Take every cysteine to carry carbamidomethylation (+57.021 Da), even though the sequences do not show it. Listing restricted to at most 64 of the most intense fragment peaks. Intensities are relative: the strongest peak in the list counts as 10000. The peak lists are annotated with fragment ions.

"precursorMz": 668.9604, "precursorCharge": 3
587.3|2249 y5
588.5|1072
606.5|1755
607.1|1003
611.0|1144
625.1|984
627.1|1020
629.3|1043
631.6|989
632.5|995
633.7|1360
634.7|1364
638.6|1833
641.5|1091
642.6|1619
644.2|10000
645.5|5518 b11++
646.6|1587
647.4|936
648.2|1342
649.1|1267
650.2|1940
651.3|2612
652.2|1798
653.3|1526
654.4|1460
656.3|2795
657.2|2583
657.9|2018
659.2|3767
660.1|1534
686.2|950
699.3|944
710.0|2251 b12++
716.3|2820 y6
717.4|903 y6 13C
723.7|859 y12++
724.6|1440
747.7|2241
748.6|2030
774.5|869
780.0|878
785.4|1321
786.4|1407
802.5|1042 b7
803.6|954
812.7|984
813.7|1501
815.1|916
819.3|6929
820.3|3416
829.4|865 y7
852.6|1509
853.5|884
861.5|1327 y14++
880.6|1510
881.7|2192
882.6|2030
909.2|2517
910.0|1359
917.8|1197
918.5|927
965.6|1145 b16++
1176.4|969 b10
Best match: AVLFQNEMENLEMHNEG
Probability correct: 99%
Chemical formula: C84H129N23O30S2; Theoretical neutral mass: 2003.8717 Da; Error: -6.1 ppm; Share of listed intensity explained: 17%; Bonds covered: 7 of 16; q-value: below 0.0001

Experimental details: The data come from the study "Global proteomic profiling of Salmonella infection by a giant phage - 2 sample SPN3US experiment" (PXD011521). Cleaved with trypsin. The measurements were made on LTQ Orbitrap Velos. Expect fragment mass errors of up to 0.5 m/z.